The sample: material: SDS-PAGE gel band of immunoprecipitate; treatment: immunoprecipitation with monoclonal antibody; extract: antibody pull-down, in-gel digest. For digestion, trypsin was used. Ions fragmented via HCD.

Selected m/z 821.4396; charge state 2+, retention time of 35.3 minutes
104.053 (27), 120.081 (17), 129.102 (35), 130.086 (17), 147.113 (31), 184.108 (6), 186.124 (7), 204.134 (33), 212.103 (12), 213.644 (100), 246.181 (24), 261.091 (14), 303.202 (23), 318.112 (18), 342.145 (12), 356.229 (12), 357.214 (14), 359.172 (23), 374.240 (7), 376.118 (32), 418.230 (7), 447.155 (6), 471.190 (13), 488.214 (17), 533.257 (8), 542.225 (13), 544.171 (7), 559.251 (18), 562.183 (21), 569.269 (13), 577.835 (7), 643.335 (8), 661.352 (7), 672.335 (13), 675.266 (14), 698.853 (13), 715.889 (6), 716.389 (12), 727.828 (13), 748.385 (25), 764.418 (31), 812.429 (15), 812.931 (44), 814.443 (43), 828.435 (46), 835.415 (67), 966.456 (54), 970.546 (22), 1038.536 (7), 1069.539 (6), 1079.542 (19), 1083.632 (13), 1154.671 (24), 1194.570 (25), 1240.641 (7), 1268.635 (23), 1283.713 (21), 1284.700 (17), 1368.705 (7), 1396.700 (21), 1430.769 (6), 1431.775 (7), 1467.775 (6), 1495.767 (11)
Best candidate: NPFEAIRPGSAQQVK, probability 99%
PTMs: none
Monoisotopic mass: 1640.8635 Da
Matched intensity: 57%
Backbone bonds with an ion: 11 of 14
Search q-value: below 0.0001
Protein match: Claspin (CLSPN, Q9HAW4)
Taxon: Homo sapiens
Order not fixed by the main ion series: P8-S10, A11-Q12
Matched peaks:
104.053 27 n/a
120.081 17 imm F
129.102 35 y1-H2O
130.086 17 y1-NH3
147.113 31 y1
184.108 6 a2
186.124 7 n/a
204.134 33 n/a
212.103 12 b2
213.644 100 n/a
246.181 24 y2
261.091 14 n/a
303.202 23 n/a
318.112 18 n/a
342.145 12 b3-NH3
356.229 12 y3-H2O
357.214 14 y3-NH3
359.172 23 b3
374.240 7 y3
376.118 32 n/a
418.230 7 n/a
447.155 6 n/a
471.190 13 b4-NH3
488.214 17 b4
533.257 8 n/a
542.225 13 b5-NH3
544.171 7 n/a
559.251 18 b5
562.183 21 n/a
569.269 13 internal PGSAQQ
577.835 7 y11^2+
643.335 8 y6-NH3
661.352 7 n/a
672.335 13 b6
675.266 14 n/a
698.853 13 b13^2+
715.889 6 y13^2+
716.389 12 n/a
727.828 13 n/a
748.385 25 b14^2+
764.418 31 y14^2+
812.429 15 p-H2O^2+
812.931 44 p-NH3^2+
814.443 43 y8
828.435 46 b7
835.415 67 n/a
966.456 54 n/a
970.546 22 y9
1038.536 7 n/a
1069.539 6 b10
1079.542 19 n/a
1083.632 13 y10
1154.671 24 y11
1194.570 25 n/a
1240.641 7 a12
1268.635 23 b12
1283.713 21 y12
1284.700 17 n/a
1368.705 7 a13
1396.700 21 b13
1430.769 6 y13
1431.775 7 y13 iso1
1467.775 6 a14
1495.767 11 b14
Apparently also in the isolation window: ADMEDLMSSKDDVGK (2+), giving y2 (204.134), y3 (303.202), b3 (318.112), y4 (418.230), b4 (447.155), y5 (533.257), b5 (562.183), y6 (661.352), b6 (675.266), y8 (835.415), y9 (966.456), y10 (1079.542), y11 (1194.570)